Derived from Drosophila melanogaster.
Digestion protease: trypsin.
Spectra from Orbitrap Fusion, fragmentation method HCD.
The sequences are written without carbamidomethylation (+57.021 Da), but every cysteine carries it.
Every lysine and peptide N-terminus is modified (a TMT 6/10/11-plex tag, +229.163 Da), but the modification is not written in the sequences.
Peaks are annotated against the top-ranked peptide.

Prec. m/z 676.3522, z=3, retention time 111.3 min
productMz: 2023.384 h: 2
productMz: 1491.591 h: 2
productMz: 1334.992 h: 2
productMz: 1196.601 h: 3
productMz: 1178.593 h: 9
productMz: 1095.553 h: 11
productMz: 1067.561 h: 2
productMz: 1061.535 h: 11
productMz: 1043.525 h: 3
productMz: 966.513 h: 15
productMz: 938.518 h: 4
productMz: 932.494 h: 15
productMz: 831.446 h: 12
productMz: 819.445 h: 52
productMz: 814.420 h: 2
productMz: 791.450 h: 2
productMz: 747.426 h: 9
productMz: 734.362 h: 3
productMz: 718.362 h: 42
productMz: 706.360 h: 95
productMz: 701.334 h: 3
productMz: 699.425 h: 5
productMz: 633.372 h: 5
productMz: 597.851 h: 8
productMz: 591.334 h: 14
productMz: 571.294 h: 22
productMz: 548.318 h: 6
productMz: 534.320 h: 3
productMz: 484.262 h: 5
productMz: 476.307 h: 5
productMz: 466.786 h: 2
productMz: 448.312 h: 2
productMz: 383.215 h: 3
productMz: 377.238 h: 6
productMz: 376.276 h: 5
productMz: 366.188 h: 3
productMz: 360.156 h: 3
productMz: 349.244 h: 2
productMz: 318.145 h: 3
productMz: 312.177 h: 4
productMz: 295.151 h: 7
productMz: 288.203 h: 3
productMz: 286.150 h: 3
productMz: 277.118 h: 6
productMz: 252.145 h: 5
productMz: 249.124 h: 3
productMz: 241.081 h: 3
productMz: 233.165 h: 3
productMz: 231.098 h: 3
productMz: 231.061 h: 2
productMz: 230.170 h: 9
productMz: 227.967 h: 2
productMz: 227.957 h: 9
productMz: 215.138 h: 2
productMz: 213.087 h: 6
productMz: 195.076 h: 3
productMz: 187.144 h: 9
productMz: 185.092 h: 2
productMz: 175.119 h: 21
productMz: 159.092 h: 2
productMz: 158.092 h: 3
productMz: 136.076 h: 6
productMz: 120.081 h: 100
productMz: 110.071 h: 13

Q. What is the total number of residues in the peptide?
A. It contains 15 residues.

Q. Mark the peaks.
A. 110.07 immonium H | 120.08 immonium F | 158.09 y(1)-17 | 175.12 y(1) | 187.14 internal TI-28 | 213.09 internal ET-18 | 215.14 internal TI | 230.17 tag ion | 231.06 internal DD | 231.10 internal ET | 249.12 internal FE-28 | 277.12 internal FE | 286.15 y(5)(2+) | 295.15 y(2)-17 | 312.18 y(2) | 349.24 a(1) | 366.19 y(3)-17 | 377.24 b(1) | 383.22 y(3) | 448.31 a(2) | 476.31 b(2) | 484.26 y(4) | 571.29 y(5) | 591.33 b(3) | 701.33 y(6)-17 | 706.36 b(4) | 718.36 y(6) | 791.45 a(5) | 814.42 y(7)-17 | 819.45 b(5) | 831.45 y(7) | 932.49 y(8) | 938.52 a(6) | 966.51 b(6) | 1043.53 y(9)-18 | 1061.54 y(9) | 1067.56 a(7) | 1095.55 b(7) | 1178.59 b(8)-18 | 1196.60 b(8)

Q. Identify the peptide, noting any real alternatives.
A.
1) FVDDLFETIFSTAHR (99%)

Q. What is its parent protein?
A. Plexin A, isoform A (PlexA, Q9V491), residues 1743 to 1757 (other genes whose proteins hold it: 1).

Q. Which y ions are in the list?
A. y1, y2, y3, y4, y5, y6, y7, y8 and y9.

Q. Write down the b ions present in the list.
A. b1, b2, b3, b4, b5, b6, b7 and b8.

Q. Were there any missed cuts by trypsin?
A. No site was missed.